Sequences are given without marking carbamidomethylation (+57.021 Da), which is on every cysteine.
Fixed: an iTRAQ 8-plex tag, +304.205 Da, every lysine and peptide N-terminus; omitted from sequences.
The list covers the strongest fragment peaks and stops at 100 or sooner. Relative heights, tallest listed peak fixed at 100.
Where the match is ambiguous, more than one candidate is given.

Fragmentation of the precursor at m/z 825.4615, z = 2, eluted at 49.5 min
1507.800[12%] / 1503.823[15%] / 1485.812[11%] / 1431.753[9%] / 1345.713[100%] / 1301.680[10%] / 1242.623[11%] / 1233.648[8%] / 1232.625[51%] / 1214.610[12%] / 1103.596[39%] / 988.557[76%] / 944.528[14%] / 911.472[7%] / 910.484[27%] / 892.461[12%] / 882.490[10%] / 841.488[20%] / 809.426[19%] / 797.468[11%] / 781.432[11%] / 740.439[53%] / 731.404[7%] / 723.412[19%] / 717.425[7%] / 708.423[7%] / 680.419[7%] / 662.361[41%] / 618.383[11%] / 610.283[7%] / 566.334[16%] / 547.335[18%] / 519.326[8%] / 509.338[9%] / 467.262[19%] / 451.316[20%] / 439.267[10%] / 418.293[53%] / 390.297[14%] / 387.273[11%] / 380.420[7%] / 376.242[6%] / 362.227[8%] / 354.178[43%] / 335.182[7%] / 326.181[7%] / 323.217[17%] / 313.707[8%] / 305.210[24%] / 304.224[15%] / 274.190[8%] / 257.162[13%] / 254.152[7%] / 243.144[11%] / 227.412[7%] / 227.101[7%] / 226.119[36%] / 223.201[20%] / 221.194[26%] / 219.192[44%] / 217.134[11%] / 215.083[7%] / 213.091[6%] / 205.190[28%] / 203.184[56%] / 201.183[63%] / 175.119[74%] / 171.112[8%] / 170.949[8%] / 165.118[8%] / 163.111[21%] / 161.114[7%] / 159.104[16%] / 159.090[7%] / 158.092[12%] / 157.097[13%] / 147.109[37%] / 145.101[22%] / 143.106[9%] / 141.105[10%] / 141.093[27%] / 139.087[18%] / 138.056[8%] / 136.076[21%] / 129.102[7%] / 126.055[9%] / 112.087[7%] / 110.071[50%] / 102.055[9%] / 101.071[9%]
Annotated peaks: {"y1": 175.119, "y2": 274.190, "y3": 387.273, "y6": 740.439, "y7": 841.488, "y8": 988.557, "y9": 1103.596, "y10": 1232.625, "b1": 418.293, "b2": 547.335, "b3": 662.361, "b4": 809.426, "b5": 910.484, "y1-17": 158.092, "y2-17": 257.162, "y6-17": 723.412, "y10-18": 1214.610, "b5-18": 892.461, "a1": 390.297, "a5": 882.490, "PQQ internal": 354.178, "PQQI internal": 467.262, "Q immonium": 101.071, "E immonium": 102.055, "R-17 immonium": 112.087, "intact tag": 305.210}
Candidate: LEDFTPQQIVR
Confidence in the match: confident
Other contenders: none
PTMs: only the fixed ones | Elemental formula: C67[13C]7H120N19[15N]O22 | Monoisotopic mass: 1648.9091 Da | Precursor mass error: -0.4 ppm | Intensity explained: 40% | Protein: Protein RRP5 homolog (PDCD11, A0A8C2R1B4) | Organism: Capra hircus | Measured neutral mass: 1648.908 Da

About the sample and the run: Species of origin: Capra hircus. Cleaved with trypsin. Measured on Q Exactive HF.